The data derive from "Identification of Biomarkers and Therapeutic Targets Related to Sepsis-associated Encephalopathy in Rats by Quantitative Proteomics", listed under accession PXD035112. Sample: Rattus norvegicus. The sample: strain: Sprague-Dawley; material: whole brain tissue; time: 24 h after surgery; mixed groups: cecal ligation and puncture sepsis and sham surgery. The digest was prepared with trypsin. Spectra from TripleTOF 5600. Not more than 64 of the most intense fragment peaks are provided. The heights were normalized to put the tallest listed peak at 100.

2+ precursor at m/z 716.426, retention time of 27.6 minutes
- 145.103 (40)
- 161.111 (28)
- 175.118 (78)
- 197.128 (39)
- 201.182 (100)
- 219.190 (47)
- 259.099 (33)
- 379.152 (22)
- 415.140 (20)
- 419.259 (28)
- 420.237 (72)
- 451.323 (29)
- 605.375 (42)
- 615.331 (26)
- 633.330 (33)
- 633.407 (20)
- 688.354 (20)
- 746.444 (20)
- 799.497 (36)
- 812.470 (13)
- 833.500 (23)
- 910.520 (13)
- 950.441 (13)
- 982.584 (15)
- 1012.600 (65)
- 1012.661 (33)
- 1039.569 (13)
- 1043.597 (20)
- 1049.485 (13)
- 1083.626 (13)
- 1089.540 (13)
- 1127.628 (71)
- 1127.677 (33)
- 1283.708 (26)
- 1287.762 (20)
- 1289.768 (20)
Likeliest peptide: (itraq8)-DGGVLSPILTR
Probability correct: 0.99
Formula: C56[13C]7H110N17[15N]O19
Calculated monoisotopic mass: 1430.8400 Da
Cleavages seen: 4 of 10
Taxon: Rattus norvegicus
Neutral mass: 1430.837 Da
Order taken from the database: G2-V4, L5-I8, L9-T10
Peaks accounted for:
175.12	y1+
420.24	b1+
1012.60	y10+
799.50	y7+
615.33	b4-H2O+
1043.60	b8+